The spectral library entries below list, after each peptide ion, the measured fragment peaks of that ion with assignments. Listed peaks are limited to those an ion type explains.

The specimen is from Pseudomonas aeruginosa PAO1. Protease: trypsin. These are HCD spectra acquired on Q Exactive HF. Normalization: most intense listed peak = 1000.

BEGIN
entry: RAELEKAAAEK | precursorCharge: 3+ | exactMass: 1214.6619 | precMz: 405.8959
m/z	rel. int.	Annotation
129.102	1000	y1-H2O
599.314	472	b5
147.113	434	y1
489.266	422	y5
130.086	377	y1-NH3
357.188	294	b3
470.271	274	b4
418.229	197	y4
390.720	180	b7-H2O^2+
617.360	141	y6
399.727	125	b7^2+
399.890	103	parent-H2O^3+
143.081	103	internal AA
571.320	101	a5
435.244	87	b8^2+
309.184	86	y6^2+
727.409	78	b6
115.086	73	internal AA-CO
442.275	66	a4
300.671	65	y6-NH3^2+
535.285	63	b10^2+
347.192	54	y3
276.155	51	y2
201.087	49	internal AE
258.144	45	y2-H2O
746.403	44	y7
470.765	42	b9^2+
355.201	40	b6-H2O^2+
330.168	38	y3-NH3
526.280	36	b10-H2O^2+
214.118	30	internal AAA
112.087	30	Imm-R-NH3
453.244	27	b4-NH3
798.443	24	b7
343.160	23	internal AAAE
200.139	22	internal KA
END
How sure: confident